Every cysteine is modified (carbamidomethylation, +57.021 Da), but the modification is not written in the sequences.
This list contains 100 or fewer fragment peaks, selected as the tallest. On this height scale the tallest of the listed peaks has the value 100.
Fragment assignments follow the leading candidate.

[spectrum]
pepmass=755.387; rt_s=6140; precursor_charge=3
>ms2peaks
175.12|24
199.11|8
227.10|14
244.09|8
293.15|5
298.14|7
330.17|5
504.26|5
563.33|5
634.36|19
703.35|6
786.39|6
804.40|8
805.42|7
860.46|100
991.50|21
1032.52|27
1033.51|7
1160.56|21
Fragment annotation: y1 +R 175.12 | y5 563.33 | y6 +A 634.36 | y8 +PE 860.46 | y9 +M 991.50 | b4 504.26 | b7 +AGA 703.35 | b8 +T 804.40 | b10 +LD 1032.52 | b11 +Q 1160.56 | b8-18 786.39 | internal PE-28 199.11 | internal PE 227.10 | internal DQ 244.09 | internal PEA 298.14 | internal TLD 330.17
Possible identities:
- ARFEAGATLDQLMPEAFAAVR (confidence 99%)
Intensity explained: 94%
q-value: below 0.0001
Residues whose order the peaks leave open: A1-E4, A5-A7, L9-D10, P14-E15, F17-V20

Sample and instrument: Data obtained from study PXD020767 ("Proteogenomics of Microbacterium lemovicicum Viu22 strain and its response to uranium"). Sample species: Microbacterium sp. LEw-1055. Experimental condition: strain: Viu22. The digest was prepared with trypsin. For these measurements the instrument was Q Exactive HF.